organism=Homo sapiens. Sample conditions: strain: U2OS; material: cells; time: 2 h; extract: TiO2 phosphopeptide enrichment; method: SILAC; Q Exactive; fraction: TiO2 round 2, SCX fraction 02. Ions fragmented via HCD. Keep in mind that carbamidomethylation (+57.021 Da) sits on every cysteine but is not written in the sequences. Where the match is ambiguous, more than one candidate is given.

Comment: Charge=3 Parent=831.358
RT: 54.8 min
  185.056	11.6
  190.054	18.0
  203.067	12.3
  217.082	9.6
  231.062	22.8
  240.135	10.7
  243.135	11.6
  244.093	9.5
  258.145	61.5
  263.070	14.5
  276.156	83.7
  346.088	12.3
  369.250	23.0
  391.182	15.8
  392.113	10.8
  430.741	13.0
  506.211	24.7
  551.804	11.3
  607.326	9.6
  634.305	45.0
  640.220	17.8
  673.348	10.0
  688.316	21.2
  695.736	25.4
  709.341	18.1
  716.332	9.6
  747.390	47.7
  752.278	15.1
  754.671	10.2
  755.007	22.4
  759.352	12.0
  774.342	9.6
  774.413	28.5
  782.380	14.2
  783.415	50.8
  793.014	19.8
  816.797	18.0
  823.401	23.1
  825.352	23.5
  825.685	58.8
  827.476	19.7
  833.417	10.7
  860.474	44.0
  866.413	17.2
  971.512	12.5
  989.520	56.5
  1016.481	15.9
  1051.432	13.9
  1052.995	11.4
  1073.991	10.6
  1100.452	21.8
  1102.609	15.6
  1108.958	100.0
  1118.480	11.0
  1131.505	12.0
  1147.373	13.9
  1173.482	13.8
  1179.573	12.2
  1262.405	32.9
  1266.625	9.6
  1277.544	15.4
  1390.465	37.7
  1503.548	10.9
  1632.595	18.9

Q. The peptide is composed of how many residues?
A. 21 amino acid residues.

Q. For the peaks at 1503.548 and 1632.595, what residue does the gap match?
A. Gap 129.047: glutamate (E), residue mass 129.043.

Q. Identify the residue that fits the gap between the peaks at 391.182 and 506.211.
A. The observed gap, 115.029, agrees with the residue mass of aspartate (D), 115.027.

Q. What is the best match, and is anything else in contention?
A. DDDDNEDRGDDQLELIKDDEK (99%)

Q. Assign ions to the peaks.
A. 203.067 [a2] | 231.062 [b2] | 243.135 [int. LE] | 244.093 [int. NE] | 258.145 [y2-H2O] | 276.156 [y2] | 346.088 [b3] | 391.182 [y3] | 430.741 [y7^2] | 506.211 [y4] | 551.804 [y9^2] | 607.326 [y10-NH3^2] | 634.305 [y5] | 673.348 [y11^2] | 695.736 [b12^2] | 716.332 [y18^3] | 747.390 [y6] | 752.278 [b13^2] | 754.671 [y19^3] | 755.007 [y19^3 M+1] | 793.014 [y20^3] | 816.797 [b14^2] | 825.352 [precursor-H2O^3] | 825.685 [precursor-NH3^3] | 860.474 [y7] | 971.512 [y8-H2O] | 989.520 [y8] | 1016.481 [y17^2] | 1073.991 [y18^2] | 1100.452 [b19-NH3^2] | 1102.609 [y9] | 1108.958 [b19^2] | 1131.505 [y19^2] | 1147.373 [b10] | 1173.482 [b20^2] | 1262.405 [b11] | 1390.465 [b12] | 1503.548 [b13] | 1632.595 [b14]